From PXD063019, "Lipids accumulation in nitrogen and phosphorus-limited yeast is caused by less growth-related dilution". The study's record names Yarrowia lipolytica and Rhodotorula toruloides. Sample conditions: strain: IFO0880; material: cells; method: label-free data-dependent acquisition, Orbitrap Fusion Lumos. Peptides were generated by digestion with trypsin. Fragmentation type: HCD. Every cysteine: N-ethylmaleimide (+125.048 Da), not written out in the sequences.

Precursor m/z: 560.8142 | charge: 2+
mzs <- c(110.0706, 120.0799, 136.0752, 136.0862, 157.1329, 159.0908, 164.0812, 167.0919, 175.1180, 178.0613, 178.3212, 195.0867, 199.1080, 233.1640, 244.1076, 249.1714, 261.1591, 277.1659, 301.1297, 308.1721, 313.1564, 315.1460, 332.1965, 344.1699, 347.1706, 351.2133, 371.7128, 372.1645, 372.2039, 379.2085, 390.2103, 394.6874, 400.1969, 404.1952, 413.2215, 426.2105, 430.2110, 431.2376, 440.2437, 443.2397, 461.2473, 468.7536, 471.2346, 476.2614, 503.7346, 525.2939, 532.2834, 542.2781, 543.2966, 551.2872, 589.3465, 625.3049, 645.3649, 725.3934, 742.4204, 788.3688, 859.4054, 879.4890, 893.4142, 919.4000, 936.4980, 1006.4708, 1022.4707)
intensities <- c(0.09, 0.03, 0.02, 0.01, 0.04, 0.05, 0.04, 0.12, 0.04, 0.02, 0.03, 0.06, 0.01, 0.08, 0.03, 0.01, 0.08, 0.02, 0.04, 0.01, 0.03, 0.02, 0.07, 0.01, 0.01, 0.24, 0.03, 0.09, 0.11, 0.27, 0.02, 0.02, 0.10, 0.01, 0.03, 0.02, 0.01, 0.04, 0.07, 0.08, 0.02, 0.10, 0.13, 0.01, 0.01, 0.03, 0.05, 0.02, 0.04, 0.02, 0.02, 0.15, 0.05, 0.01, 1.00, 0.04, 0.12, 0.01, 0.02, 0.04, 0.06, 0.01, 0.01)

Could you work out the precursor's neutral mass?
1119.614 Da, the result of (m/z minus 1.00728) times 2.

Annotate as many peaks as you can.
{"110.0706": "imm. H", "157.1329": "a(2)+", "167.0919": "internal GH-CO", "175.1180": "y(1)+", "195.0867": "internal GH", "308.1721": "internal LGH", "351.2133": "a(4)+", "371.7128": "y(8)++", "372.2039": "y(4)-H2O+", "379.2085": "b(4)+", "390.2103": "y(4)+", "431.2376": "y(9)-H2O++", "440.2437": "y(9)++", "443.2397": "y(5)-H2O+", "461.2473": "y(5)+", "468.7536": "y(10)++", "476.2614": "b(5)+", "525.2939": "y(11)++", "532.2834": "y(6)+", "589.3465": "b(6)+", "645.3649": "y(7)+", "725.3934": "y(8)-NH3+", "742.4204": "y(8)+", "879.4890": "y(9)+", "936.4980": "y(10)+"}

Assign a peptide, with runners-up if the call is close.
ALGHPLAASGAR
How sure: 99%

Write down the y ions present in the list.
y1, y4, y5, y6, y7, y8, y9, y10 and y11.